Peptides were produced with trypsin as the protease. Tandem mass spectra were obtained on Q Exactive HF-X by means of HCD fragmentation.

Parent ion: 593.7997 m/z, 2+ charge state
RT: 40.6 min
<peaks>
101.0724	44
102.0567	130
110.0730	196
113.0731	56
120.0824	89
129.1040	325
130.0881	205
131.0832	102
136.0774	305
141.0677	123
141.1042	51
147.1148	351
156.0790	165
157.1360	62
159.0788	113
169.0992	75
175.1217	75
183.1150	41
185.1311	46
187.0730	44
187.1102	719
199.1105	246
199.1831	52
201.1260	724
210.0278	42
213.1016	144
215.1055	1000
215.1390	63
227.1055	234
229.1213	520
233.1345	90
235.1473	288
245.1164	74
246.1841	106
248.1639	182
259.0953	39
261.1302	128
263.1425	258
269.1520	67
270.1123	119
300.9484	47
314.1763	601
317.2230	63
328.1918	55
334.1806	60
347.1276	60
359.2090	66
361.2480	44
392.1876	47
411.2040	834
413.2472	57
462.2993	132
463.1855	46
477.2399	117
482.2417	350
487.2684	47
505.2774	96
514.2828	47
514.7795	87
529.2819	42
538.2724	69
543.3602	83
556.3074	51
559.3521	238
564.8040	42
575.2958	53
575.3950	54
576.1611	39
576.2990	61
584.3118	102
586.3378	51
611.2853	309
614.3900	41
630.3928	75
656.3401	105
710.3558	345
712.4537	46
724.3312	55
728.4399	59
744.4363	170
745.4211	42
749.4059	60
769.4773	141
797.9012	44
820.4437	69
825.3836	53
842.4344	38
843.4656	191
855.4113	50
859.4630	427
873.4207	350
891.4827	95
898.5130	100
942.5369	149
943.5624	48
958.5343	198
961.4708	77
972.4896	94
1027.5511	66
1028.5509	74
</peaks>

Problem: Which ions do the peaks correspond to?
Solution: {"156.0790": "y(1)+", "213.1016": "y(2)+", "411.2040": "y(4)+", "482.2417": "y(5)+", "611.2853": "y(6)+", "710.3558": "y(7)+", "873.4207": "y(8)+", "972.4896": "y(9)+", "215.1055": "b(2)+", "314.1763": "b(3)+", "477.2399": "b(4)+", "855.4113": "y(8)-H2O+", "187.1102": "a(2)+", "392.1876": "int YVE", "102.0567": "E immonium", "110.0730": "H immonium", "136.0774": "Y immonium"}

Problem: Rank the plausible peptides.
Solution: DVVYVEAPTGH
Reliability: high, 99%

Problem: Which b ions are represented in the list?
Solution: b2, b3 and b4.

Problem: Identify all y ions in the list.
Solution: y1, y2, y4, y5, y6, y7, y8 and y9.